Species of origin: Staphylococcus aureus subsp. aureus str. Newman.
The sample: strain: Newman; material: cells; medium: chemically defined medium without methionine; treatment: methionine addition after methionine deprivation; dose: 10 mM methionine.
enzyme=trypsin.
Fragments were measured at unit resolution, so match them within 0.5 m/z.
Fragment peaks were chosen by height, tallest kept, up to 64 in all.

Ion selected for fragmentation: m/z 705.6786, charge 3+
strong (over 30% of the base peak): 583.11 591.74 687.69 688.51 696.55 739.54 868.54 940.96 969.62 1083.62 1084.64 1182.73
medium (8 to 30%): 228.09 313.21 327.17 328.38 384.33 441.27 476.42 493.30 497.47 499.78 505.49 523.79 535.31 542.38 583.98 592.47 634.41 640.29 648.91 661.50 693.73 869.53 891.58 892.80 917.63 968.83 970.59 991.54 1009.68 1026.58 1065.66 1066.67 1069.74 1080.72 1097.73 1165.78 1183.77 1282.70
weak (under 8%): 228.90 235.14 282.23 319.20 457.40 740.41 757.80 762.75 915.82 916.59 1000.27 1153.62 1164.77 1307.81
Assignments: y2+ +TD = 235.14, y9++ = 523.79, y16++ = 915.82, b8++ = 499.78, b9++ +A = 535.31, b13++ = 762.75, b15++ +KE = 891.58, b16++ +V = 940.96, b17++ +T = 991.54, b17+++ = 661.50
Putative peptide: [+57.0215]-KVDLQQNDAPETQKEVTD
How sure: 60%
Other candidates: K[+57.0215]VDLQQNDAPETQKEVTD (prob. 5%)
The peaks do not settle the modification site.
Observed mass: 2114.014 Da